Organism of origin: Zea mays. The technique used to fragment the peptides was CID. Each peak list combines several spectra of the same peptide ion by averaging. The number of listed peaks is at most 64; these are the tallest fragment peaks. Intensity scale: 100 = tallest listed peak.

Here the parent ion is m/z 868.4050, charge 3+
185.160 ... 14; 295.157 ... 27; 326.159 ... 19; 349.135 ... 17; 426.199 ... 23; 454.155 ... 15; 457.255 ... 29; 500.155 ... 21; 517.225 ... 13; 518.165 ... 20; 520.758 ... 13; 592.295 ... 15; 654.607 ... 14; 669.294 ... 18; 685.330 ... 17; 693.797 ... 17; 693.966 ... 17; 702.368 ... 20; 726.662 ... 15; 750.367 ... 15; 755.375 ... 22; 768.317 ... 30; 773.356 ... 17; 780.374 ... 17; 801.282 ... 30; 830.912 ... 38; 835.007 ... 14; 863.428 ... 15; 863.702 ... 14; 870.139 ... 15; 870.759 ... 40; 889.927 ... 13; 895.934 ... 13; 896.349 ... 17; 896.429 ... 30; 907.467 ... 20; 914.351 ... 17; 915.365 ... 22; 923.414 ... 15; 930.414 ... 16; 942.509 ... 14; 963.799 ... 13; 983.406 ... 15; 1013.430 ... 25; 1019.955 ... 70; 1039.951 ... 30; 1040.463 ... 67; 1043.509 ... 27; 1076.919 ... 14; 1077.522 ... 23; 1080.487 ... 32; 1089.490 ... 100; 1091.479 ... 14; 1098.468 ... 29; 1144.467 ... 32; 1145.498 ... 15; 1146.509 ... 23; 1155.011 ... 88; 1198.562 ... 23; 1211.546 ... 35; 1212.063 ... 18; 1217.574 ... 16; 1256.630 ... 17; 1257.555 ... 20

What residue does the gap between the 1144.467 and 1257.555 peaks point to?
Here the gap is 113.088, a match for leucine or isoleucine (L/I) with its residue mass of 113.084.

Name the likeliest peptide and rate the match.
GTDDEPGEIVMIEGPIHSSNVMLY
P(correct): 99%

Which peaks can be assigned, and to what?
295.157 = y2; 426.199 = y3; 1217.574 = y11; 1043.509 = y19 2+; 518.165 = b5; 801.282 = b8; 914.351 = b9; 1013.430 = b10; 1144.467 = b11; 1257.555 = b12; 1039.951 = b20 2+; 1089.490 = b21 2+; 1155.011 = b22 2+; 1211.546 = b23 2+; 500.155 = b5-H2O; 896.349 = b9-H2O; 930.414 = b18-H2O 2+; 1080.487 = b21-H2O 2+; 1146.509 = b22-NH3 2+; 1040.463 = b20 2+ 13C; 1212.063 = b23 2+ 13C

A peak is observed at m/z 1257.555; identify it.
That's b12 at m/z 1257.555, in other words the first 12 residues (GTDDEPGEIVMI), charge 1+.